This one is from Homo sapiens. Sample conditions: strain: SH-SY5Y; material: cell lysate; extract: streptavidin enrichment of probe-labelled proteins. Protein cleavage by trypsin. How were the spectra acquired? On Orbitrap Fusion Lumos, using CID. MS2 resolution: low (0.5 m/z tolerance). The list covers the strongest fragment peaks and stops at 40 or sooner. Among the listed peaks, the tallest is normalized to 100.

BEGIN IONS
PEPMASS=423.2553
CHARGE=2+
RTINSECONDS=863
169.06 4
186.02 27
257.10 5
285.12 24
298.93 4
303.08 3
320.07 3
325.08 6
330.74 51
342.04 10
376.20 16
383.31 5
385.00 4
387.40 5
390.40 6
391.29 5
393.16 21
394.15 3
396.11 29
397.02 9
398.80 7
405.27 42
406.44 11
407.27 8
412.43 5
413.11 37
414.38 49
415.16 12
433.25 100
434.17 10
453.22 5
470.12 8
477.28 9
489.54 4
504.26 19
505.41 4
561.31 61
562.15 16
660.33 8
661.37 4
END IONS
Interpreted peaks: y2+ (433.25), y4+ (561.31), y5++ (330.74), precursor-H2O++ (414.38), b5+ (413.11), b5-NH3+ (396.11), b2+ (186.02), b3+ (285.12), y3+ (504.26), y4+ 13C (562.15), y1+ (376.20), b4+ (342.04), y2+ 13C (434.17), b5-NH3+ 13C (397.02), y5+ (660.33), b6+ (470.12), b4-NH3+ (325.08), a3+ (257.10), b6-NH3+ (453.22), y5+ 13C (661.37), y3+ 13C (505.41), b2-NH3+ (169.06)
Candidate: ANVGAGK[TMT6plex], probability 0.99
Modified residues: a TMT 6/10/11-plex tag on K7
Elemental formula: C33[13C]4H65N10[15N]O11
Error: -1.1 ppm
Explained intensity: 76%
Bond coverage: 5 of 6
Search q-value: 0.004
Source protein: Small ribosomal subunit protein eS24 (RPS24, P62847)
Location: 123-129
Neutral mass: 844.496 Da